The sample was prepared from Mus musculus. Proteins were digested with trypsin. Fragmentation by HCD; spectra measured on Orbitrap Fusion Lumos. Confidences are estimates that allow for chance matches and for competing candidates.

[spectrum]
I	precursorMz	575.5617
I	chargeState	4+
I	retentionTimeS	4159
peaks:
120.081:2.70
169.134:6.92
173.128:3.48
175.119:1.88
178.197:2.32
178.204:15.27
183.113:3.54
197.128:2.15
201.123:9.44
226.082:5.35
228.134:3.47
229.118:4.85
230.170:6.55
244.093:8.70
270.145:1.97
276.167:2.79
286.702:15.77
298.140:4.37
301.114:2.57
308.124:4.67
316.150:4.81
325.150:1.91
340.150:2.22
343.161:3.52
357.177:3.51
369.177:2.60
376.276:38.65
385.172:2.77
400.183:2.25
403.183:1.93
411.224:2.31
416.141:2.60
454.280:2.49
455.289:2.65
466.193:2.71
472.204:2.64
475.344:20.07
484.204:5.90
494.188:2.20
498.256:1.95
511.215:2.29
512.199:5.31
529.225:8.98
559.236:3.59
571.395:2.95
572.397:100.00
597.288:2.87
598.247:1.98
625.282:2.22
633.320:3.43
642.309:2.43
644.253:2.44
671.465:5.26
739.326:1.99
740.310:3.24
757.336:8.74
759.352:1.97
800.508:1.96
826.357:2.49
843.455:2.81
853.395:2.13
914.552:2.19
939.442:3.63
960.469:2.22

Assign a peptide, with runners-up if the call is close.
1. LDGNELDLSLSDLNEVPVK(tmt): almost certain

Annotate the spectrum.
169.13,internal VP-CO
197.13,internal VP
201.12,a2
226.08,internal NE-H2O
228.13,internal LN
229.12,b2
230.17,tag ion
244.09,internal NE
286.70,y3^2+
298.14,internal DLS-H2O
301.11,internal GNE
316.15,internal DLS
343.16,internal DLN
357.18,internal NEL
376.28,y1
400.18,b4
403.18,internal SLSD
416.14,internal DGNE
472.20,internal NELD
475.34,y2
511.22,b5-H2O
512.20,b5-NH3
529.23,b5
572.40,y3
625.28,b6-NH3
642.31,b6
671.47,y4
739.33,b7-H2O
740.31,b7-NH3
757.34,b7
800.51,y5
853.40,b8-NH3
914.55,y6
939.44,b9-H2O

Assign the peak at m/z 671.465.
Peak m/z 671.465 -> y4: the last 4 residues (VPVK), charge 1+.

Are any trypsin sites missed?
None.

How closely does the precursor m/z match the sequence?
From the calculated m/z, 575.5612, an error of +0.8 ppm follows.

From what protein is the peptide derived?
Leucine-rich repeat-containing protein 59 (Lrrc59, Q922Q8), residues 15 to 33.